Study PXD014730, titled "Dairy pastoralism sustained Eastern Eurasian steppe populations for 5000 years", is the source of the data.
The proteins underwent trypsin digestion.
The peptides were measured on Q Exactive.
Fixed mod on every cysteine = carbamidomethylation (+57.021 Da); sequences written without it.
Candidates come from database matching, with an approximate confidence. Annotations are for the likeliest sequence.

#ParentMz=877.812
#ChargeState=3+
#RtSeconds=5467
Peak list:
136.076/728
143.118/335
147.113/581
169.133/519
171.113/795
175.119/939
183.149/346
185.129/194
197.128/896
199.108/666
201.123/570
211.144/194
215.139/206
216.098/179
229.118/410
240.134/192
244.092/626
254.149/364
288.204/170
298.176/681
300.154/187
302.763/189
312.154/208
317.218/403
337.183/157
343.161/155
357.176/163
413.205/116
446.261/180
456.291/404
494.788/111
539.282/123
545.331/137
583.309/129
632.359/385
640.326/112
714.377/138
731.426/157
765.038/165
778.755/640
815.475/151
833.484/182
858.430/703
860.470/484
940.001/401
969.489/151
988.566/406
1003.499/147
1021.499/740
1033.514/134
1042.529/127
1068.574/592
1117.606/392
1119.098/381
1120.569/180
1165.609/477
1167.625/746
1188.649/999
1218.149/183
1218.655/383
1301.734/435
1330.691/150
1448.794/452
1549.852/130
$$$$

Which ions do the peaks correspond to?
[(147.113, "y1"), (317.218, "y3"), (446.261, "y4"), (545.331, "y5"), (632.359, "y6"), (731.426, "y7"), (860.470, "y8"), (988.566, "y9"), (494.788, "y9^2+"), (1117.606, "y10"), (1188.649, "y11"), (1301.734, "y12"), (1448.794, "y13"), (1549.852, "y14"), (940.001, "y17^2+"), (1068.574, "y20^2+"), (1119.098, "y21^2+"), (1167.625, "y22^2+"), (778.755, "y22^3+"), (1218.149, "y23^2+"), (197.128, "b2"), (298.176, "b3"), (640.326, "b7"), (969.489, "b10"), (1330.691, "b13"), (1165.609, "b12-H2O"), (169.133, "a2"), (143.118, "internal AV-CO"), (171.113, "internal AV"), (185.129, "internal IA"), (199.108, "internal PT"), (201.123, "internal SL"), (215.139, "internal LT"), (229.118, "internal DL"), (300.154, "internal TPT"), (343.161, "internal PTGS"), (357.176, "internal TPTG"), (1218.655, "y23^2+ M+1")]

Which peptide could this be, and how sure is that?
  VPTPTGSLTDLTFIAEKEVSVEAVK, secure